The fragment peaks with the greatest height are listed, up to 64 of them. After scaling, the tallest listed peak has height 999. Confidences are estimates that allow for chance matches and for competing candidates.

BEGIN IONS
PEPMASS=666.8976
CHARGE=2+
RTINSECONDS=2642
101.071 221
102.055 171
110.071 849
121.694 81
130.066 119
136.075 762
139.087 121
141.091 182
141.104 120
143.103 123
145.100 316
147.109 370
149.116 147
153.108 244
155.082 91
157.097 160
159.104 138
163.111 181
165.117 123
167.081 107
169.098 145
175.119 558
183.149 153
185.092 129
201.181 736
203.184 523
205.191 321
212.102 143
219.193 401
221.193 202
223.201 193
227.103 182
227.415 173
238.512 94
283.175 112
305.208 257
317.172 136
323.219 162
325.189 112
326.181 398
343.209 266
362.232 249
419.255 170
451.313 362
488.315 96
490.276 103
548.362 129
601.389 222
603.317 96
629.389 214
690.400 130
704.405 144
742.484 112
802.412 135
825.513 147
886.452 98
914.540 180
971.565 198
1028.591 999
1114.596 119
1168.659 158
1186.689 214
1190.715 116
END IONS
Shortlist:
- (itraq8)-GGPILTFPAR (secure, 99%)
Molecular formula: C55[13C]7H101N16[15N]O15; Precursor mass error: -4.6 ppm; Explained intensity: 20%; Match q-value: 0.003
Peak annotations:
* 175.12 = y1
* 326.18 = y3-NH3
* 343.21 = y3
* 362.23 = b1
* 419.26 = b2
* 488.32 = a3
* 490.28 = y4
* 629.39 = b4
* 704.41 = y6
* 742.48 = b5
* 825.51 = b6-H2O
* 914.54 = y8
* 971.57 = y9

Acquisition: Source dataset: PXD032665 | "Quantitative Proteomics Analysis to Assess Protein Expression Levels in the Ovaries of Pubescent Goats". Species sampled: Capra hircus. Experimental condition: strain: Anhui white goat; material: ovary; itraq mix: prepubertal and pubertal ovaries. Digest: trypsin. Measured on Q Exactive HF.